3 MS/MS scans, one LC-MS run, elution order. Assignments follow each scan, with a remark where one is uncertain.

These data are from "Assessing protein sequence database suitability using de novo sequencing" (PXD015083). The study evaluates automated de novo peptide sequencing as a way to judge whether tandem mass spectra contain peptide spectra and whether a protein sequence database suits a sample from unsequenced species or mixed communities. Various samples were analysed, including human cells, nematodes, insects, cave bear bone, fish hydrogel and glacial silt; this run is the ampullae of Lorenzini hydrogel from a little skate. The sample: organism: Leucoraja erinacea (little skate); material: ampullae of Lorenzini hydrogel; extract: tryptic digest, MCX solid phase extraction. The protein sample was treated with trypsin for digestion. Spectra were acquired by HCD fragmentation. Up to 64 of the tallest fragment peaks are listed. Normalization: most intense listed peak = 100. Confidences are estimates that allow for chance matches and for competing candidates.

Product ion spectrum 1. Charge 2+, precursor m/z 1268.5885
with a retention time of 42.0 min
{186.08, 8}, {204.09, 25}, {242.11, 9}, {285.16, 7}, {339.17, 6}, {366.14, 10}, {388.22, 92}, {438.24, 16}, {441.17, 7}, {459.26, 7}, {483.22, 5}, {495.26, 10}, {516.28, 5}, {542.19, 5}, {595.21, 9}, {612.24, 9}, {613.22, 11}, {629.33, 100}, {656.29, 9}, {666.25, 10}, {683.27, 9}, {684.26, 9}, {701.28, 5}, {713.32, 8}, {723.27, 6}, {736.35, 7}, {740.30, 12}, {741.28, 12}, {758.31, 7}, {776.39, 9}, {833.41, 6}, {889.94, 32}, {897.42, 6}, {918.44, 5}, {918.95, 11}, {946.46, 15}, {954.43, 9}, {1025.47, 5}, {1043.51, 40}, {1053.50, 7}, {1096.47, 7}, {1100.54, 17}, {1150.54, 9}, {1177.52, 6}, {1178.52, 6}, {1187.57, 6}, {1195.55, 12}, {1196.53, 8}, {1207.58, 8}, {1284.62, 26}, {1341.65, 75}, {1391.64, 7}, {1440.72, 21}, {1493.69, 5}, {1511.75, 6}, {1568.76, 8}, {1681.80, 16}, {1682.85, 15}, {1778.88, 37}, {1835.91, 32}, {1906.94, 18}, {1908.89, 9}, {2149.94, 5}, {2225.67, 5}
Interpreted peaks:
- y4, 388.22
- y5, 459.26
- y6, 516.28
- y7, 629.33
- y8, 776.39
- y9, 833.41
- y10, 946.46
- y11, 1043.51
- y12, 1100.54
- y13, 1187.57
- y14, 1284.62
- y15, 1341.65
- y16, 1440.72
- y17, 1511.75
- y18, 1568.76
- y19, 1681.80
- y20, 1778.88
- y20 2+, 889.94
- y21, 1835.91
- y21 2+, 918.44
- y22, 1906.94
- b9, 701.28
- b10, 758.31
- b14, 1096.47
- b15, 1195.55
- b7-NH3, 542.19
- b8-H2O, 612.24
- b8-NH3, 613.22
- b9-H2O, 683.27
- b9-NH3, 684.26
- b10-H2O, 740.30
- b10-NH3, 741.28
- b15-H2O, 1177.52
- b15-NH3, 1178.52
- int(P[Oxidation]GA), 242.11
- int(GAVG), 285.16
- int(AGPP[Oxidation]), 339.17
- int(PP[Oxidation]GAV), 438.24
- int(P[Oxidation]GAP[Oxidation]GA), 483.22
- int(PP[Oxidation]GAVG), 495.26
- y21 2+ M+1, 918.95
Possible identities: {"GNDGASGAAGPP[Oxidation]GAVGPSGPP[Oxidation]GFP[Oxidation]GAP[Oxidation]GAK": 0.75}

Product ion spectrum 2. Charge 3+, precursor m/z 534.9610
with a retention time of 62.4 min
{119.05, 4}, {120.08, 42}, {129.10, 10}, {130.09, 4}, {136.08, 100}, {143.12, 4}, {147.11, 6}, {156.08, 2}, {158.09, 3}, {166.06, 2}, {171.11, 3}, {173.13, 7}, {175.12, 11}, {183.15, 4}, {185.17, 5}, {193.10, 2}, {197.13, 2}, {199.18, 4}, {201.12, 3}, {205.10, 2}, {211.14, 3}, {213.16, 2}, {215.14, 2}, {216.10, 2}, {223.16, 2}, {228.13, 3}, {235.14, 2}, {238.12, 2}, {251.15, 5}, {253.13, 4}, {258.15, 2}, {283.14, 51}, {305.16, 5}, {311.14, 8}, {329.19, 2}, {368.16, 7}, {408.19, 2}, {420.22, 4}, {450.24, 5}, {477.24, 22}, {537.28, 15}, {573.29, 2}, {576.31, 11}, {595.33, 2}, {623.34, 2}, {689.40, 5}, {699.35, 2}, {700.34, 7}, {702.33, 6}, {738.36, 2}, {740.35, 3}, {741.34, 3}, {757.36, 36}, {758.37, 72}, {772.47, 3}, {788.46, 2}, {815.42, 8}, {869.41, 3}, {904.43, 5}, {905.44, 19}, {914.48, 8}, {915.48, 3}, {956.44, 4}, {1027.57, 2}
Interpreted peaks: none made
Possible identities: none found

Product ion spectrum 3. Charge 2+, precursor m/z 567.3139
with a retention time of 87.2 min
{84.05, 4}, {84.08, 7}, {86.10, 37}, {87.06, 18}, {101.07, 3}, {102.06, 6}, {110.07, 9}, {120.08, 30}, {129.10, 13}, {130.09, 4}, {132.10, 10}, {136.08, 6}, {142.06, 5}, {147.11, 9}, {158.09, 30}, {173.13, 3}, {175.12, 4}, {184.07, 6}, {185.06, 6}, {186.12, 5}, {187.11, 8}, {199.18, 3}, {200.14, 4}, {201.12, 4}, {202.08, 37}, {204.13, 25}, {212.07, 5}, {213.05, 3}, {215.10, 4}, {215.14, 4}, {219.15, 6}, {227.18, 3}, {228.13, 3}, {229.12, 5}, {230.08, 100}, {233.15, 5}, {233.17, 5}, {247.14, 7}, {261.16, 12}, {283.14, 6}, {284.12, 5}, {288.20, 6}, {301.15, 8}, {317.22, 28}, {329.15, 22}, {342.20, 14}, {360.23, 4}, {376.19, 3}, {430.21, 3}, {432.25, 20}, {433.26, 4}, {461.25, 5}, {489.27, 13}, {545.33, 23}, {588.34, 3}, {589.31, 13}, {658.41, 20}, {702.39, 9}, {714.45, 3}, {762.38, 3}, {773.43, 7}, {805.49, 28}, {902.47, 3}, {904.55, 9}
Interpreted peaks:
- y1, 147.11
- y2, 204.13
- y3, 317.22
- y4, 432.25
- y5, 545.33
- y6, 658.41
- y7, 805.49
- y8, 904.55
- b2, 230.08
- b3, 329.15
- y1-H2O, 129.10
- y1-NH3, 130.09
- y2-H2O, 186.12
- y2-NH3, 187.11
- b2-H2O, 212.07
- a1, 87.06
- a2, 202.08
- a3, 301.15
- int(LL-CO), 199.18
- int(LD-CO), 201.12
- int(DV), 215.10
- int(VF-CO), 219.15
- int(LL), 227.18
- int(LD), 229.12
- int(FL-CO), 233.17
- int(VF), 247.14
- int(FL), 261.16
- int(LLD), 342.20
- int(VFL), 360.23
- int(FLLD), 489.27
- imm. K-NH3, 84.08
- imm. L/I, 86.10
- imm. F, 120.08
Possible identities: {"[Carbamidomethyl]-GDVFLLDLGK": 0.35, "[Carbamidomethyl]-GDVFILDLGK": 0.35}
Mass alone cannot separate the I and L versions.